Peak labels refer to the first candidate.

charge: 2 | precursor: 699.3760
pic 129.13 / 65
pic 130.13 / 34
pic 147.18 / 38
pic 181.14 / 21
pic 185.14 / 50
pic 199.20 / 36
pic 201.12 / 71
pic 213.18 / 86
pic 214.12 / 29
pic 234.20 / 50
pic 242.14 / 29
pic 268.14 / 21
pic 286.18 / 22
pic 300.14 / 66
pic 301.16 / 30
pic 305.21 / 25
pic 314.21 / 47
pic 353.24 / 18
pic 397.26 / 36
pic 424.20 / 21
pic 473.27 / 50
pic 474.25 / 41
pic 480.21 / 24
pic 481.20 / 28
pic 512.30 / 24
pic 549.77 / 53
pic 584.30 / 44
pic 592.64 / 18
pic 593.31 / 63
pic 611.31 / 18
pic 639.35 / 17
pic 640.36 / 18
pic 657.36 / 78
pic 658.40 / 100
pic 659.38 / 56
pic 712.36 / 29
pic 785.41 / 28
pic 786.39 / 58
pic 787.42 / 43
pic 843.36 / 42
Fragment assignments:
m/z 147.18: y1 +K
m/z 397.26: y3 +HL
m/z 512.30: y4 +D
m/z 611.31: y5 +V
m/z 712.36: y6 +T
m/z 843.36: y7 +M
m/z 201.12: b2 +AE
m/z 314.21: b3 +I
m/z 129.13: y1-H2O
m/z 242.14: y2-H2O
m/z 286.18: a3
Top candidate: AEILQMTVDHLK [0.99]
Modified residues: none
Elemental formula: C61H104N16O19S
Monoisotopic mass: 1396.7384 Da
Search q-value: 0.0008
Measured neutral mass: 1396.737 Da
Order not shown by the fragments: A1-E2, L4-Q5, H10-L11

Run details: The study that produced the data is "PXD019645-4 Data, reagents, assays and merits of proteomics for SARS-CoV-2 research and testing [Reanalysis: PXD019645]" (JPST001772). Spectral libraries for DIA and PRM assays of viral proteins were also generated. Cleaved with trypsin. Which instrument? Orbitrap Fusion Lumos. Low-resolution MS/MS; allow 0.5 m/z on fragment masses.